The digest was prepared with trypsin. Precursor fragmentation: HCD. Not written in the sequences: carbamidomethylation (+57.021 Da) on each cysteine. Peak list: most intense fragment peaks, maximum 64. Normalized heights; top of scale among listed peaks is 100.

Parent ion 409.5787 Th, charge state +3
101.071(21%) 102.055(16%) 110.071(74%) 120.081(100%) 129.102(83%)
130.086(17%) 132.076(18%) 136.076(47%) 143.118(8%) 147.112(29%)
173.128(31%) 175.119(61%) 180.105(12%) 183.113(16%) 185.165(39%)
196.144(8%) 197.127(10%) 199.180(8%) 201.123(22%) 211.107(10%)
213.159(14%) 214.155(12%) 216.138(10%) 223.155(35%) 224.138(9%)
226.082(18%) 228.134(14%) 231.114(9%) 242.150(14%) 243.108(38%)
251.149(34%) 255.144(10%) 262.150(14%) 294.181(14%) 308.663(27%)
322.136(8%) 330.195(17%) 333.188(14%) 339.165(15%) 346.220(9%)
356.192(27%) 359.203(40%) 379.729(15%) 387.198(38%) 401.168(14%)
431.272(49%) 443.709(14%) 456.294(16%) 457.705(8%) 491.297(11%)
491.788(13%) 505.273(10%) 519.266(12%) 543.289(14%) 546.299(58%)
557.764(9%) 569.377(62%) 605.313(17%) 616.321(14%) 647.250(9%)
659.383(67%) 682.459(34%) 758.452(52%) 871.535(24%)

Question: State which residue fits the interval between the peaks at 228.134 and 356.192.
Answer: The spacing of 128.058 matches glutamine (Q), whose residue mass is 128.059.

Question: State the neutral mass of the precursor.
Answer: It is 1225.714 Da, since (m/z − 1.00728) × 3 gives that value.

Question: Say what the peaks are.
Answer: 175.12 (y1 +R) | 431.27 (y4 +GAK) | 216.14 (y4++) | 546.30 (y5 +D) | 659.38 (y6 +I) | 330.20 (y6++) | 758.45 (y7 +V) | 379.73 (y7++) | 871.54 (y8 +L) | 228.13 (b2 +IN) | 356.19 (b3 +Q) | 491.30 (y9-H2O++) | 491.79 (y9-NH3++) | 211.11 (b2-NH3) | 339.17 (b3-NH3) | 101.07 (Q immonium)

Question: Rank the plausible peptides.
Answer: INQLVIDGAKR 0.99